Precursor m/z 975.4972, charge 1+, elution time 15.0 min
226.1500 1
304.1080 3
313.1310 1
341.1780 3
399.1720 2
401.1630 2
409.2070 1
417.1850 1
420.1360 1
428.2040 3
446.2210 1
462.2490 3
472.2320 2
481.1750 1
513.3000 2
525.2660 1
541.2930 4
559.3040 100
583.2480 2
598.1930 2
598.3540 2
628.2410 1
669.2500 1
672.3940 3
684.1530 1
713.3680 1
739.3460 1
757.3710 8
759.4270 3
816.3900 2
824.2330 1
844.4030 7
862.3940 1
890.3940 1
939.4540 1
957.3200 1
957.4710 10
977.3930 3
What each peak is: y4 at 462.2490, y5 +P at 559.3040, y6 +I at 672.3940, y7 +S at 759.4270, b3 +SES at 304.1080, b4 +I at 417.1850, b7 +PKD at 757.3710, b8 +S at 844.4030, y5-H2O at 541.2930, b4-H2O at 399.1720, b7-H2O at 739.3460, p-H2O at 957.4710, int(PK) at 226.1500, int(PKD) at 341.1780
Peptide candidates:
  SESIPKDSL [0.99]
Calculated monoisotopic mass: 974.4920 Da
Precursor error: -2.2 ppm
Explained intensity: 81%
Backbone bonds with an ion: 6 of 8
Species: Homo sapiens
Measured neutral mass: 974.490 Da
Residues whose order the peaks leave open: S1-E2, K6-D7

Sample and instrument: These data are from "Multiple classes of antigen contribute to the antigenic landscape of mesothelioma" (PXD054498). Sample species: Homo sapiens. The sample: material: pleural effusion cells; clinical group: epithelioid malignant pleural mesothelioma; extract: HLA class I peptides (W6/32 immunoprecipitation). The workflow contained no protease digestion step. The instrument in this experiment was Bruker Daltonics timsTOF series.